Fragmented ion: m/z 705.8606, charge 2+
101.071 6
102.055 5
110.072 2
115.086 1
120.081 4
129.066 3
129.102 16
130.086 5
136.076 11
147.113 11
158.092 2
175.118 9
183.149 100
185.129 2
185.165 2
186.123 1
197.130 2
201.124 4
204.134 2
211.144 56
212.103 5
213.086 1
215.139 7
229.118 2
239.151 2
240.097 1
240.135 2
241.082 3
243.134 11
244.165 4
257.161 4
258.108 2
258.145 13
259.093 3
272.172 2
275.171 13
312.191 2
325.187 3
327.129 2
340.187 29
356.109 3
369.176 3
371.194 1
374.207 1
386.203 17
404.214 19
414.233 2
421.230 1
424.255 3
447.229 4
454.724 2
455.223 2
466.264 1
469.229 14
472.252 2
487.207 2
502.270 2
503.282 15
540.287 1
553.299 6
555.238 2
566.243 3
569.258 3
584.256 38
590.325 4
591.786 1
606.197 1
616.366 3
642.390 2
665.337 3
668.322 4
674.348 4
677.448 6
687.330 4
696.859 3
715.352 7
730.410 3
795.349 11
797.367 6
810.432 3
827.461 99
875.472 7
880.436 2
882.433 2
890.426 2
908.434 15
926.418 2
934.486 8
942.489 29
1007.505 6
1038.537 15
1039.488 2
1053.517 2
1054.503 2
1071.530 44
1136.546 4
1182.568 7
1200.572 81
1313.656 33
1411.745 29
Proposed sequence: PLEEDPNLVEQK (confidence 0.99)
Monoisotopic mass: 1409.7038 Da
Mass error: +2.0 ppm
Explained intensity: 81%
Bonds covered: 11 of 11
Measured neutral mass: 1409.707 Da
Peak assignments:
immonium Q 101.071
immonium E 102.055
y1-H2O 129.102
y1-NH3 130.086
y1 147.113
a2 183.149
VE-CO internal 201.124
b2 211.144
PN internal 212.103
DP internal 213.086
LE-CO internal 215.139
VE internal 229.118
EQ-H2O internal 240.097
EE-H2O internal 241.082
LE internal 243.134
y2-H2O 257.161
EQ internal 258.108
y2-NH3 258.145
EE internal 259.093
y2 275.171
a3 312.191
PNL internal 325.187
DPN internal 327.129
b3 340.187
y3-H2O 386.203
y3 404.214
y7++ 414.233
PNLV internal 424.255
b4 469.229
LEED internal 487.207
y4 503.282
PNLVE internal 553.299
b5-H2O 566.243
b5 584.256
y10-H2O++ 591.786
y5 616.366
p-H2O++ 696.859
y6 730.410
b7 795.349
y7-NH3 810.432
y7 827.461
a8 880.436
b8-H2O 890.426
b8 908.434
y8 942.489
b9 1007.505
y9-H2O 1053.517
y9-NH3 1054.503
y9 1071.530
b10 1136.546
y10-H2O 1182.568
y10 1200.572
y11 1313.656

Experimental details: Organism of origin: Nicotiana benthamiana. Conditions of this sample: material: leaf nuclear fractions and isolated Cajal bodies; extract: fluorescence-activated sorted nuclei and particles, crosslink reversed; method: label-free, Orbitrap Exploris 480, top20 HCD; pooled peak list. The protease used was trypsin. Where isotope peaks gave a fragment's charge, it was converted to its singly charged m/z.